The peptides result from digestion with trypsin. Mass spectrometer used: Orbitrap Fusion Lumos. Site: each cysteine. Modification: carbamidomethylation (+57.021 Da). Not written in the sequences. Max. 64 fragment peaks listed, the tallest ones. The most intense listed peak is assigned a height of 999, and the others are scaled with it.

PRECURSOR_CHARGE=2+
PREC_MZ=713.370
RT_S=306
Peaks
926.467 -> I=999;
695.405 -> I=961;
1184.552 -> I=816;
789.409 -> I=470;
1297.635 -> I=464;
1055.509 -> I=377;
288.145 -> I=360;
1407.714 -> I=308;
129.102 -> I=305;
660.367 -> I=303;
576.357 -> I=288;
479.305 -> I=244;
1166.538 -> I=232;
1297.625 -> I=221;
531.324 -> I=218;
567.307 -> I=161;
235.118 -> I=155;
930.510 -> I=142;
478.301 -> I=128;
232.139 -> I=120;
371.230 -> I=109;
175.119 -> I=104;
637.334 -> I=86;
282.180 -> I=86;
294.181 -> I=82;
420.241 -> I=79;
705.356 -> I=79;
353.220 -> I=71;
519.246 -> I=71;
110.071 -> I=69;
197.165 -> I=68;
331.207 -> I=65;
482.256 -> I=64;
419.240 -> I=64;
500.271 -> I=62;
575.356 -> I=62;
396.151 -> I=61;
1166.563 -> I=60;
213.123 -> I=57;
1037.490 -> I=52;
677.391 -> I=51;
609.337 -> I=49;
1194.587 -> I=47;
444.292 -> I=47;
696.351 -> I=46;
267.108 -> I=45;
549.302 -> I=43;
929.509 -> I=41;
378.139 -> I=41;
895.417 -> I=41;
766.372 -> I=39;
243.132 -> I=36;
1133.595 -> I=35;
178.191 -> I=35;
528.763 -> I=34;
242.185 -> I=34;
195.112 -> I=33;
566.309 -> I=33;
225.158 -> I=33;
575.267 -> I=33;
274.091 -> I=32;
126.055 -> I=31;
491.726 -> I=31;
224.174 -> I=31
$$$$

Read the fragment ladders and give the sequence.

Precursor m/z 713.370 at 2+ works out to 1424.725 Da neutral mass.

Reading from the C-terminal end, the y series starts at water plus a proton (19.018):
y1 175.119: +156.101 = R
y2 232.139: +57.020 = G
y3 331.207: +99.068 = V
y4 444.292: +113.085 = L/I
y5 531.324: +87.032 = S
y6 660.367: +129.043 = E
y7 789.409: +129.042 = E
y8 926.467: +137.058 = H
y9 1055.509: +129.042 = E
y10 1184.552: +129.043 = E
y11 1297.635: +113.083 = L/I
From the last y ion to the whole peptide (MH+): 128.10 = K

From a start of one proton (1.007), the b ions read from the N-terminal end:
b2 242.185: +241.178 = possibly K + L/I (order not shown)
b3 371.230: +129.045 = E
b4 500.271: +129.041 = E
b5 637.334: +137.063 = H
b6 766.372: +129.038 = E
b7 895.417: +129.045 = E
b 1194.587: +299.170 = possibly L/I + W (order not shown)
The whole peptide (MH+ - H2O) lies 213.14 above the last b ion, matching possibly G + R (order not shown)

This spectrum was matched to KLEEHEESLVGR, which has a computed mass of 1424.726 Da. The masses do not tell L from I, so that choice is not read from the ladders.

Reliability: firm
Assignments: 110.071 = imm. H, 175.119 = y1, 224.174 = b2-H2O, 225.158 = b2-NH3, 232.139 = y2, 242.185 = b2, 243.132 = int LE, 267.108 = int EH, 331.207 = y3, 353.220 = b3-H2O, 371.230 = b3, 378.139 = int EEH-H2O, 396.151 = int EEH, 444.292 = y4, 482.256 = b4-H2O, 491.726 = b8++, 500.271 = b4, 531.324 = y5, 609.337 = a5, 637.334 = b5, 660.367 = y6, 766.372 = b6, 789.409 = y7, 895.417 = b7, 926.467 = y8, 1037.490 = y9-H2O, 1055.509 = y9, 1166.538 = y10-H2O, 1184.552 = y10, 1194.587 = b10, 1297.635 = y11